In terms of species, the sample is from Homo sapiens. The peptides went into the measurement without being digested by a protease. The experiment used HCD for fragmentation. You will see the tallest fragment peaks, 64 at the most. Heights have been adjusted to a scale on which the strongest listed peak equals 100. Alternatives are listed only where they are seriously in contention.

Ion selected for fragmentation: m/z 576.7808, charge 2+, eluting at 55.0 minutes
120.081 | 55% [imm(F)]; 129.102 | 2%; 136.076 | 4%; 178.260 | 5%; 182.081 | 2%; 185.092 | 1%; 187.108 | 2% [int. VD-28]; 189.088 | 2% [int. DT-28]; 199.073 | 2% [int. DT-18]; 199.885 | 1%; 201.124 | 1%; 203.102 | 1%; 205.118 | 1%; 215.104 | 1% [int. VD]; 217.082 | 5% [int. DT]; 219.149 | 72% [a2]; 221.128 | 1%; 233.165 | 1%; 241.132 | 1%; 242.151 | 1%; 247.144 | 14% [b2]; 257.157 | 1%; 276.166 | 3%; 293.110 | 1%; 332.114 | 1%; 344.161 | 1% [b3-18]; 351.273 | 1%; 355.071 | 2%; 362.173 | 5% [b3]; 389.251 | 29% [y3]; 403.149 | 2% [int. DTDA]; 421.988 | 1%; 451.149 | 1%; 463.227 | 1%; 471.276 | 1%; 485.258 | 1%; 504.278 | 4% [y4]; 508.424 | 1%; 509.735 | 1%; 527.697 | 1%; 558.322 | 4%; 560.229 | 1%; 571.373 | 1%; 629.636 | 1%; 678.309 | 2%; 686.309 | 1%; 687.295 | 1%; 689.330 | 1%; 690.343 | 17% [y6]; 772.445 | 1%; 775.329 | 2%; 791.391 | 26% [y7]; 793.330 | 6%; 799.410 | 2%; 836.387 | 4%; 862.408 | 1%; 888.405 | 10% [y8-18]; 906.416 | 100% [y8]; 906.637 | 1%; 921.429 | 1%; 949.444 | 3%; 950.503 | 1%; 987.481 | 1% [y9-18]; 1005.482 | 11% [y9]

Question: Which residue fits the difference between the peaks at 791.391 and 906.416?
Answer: The peaks are 115.025 apart, matching aspartate (D) with residue mass 115.027.

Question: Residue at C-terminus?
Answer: Leucine or isoleucine, i.e. L/I.

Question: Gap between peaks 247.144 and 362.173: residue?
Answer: The residue matching the gap of 115.029 is aspartate (D), residue mass 115.027.

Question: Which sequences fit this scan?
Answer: FVDTDADTRL
Confidence: 99%
Other contenders: none close

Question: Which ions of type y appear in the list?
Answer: y3, y4, y6, y7, y8 and y9.